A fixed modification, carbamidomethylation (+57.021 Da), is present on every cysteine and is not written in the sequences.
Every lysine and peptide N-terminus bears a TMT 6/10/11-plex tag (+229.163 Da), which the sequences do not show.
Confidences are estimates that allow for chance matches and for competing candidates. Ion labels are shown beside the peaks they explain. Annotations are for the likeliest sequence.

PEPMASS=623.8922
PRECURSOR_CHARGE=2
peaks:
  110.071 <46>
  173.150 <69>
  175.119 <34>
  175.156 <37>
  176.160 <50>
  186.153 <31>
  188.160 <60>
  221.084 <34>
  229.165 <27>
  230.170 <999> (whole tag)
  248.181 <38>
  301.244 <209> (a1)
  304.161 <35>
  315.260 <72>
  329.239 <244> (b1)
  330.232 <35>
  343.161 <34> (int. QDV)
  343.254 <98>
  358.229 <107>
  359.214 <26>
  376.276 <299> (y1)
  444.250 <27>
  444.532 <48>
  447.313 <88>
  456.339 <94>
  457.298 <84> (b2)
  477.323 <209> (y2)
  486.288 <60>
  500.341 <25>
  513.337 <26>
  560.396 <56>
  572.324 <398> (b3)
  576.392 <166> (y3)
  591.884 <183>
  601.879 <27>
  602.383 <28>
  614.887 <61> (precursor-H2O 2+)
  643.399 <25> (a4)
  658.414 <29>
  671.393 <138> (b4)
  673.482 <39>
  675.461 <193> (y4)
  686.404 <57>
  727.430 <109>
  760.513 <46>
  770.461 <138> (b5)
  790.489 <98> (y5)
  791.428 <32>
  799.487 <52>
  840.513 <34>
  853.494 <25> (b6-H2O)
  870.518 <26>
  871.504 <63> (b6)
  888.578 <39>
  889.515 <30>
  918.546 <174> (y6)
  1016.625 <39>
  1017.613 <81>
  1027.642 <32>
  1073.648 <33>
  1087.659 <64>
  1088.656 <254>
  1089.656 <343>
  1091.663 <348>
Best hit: VQDVVTK (99%)
PTMs: only the fixed ones
Elemental formula: C50[13C]8H101N11[15N]2O16
Calculated mass: 1245.7698 Da
Mass error: +0.0 ppm
Matched intensity: 53%
Bond coverage: 6 of 6
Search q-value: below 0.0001
Taxon: Rattus norvegicus
Observed mass: 1245.770 Da
Stretches of unproven order: none

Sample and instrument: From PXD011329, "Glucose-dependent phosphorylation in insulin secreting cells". The sample comes from Rattus norvegicus. The protease used was trypsin. The peptides were measured on LTQ Orbitrap Elite.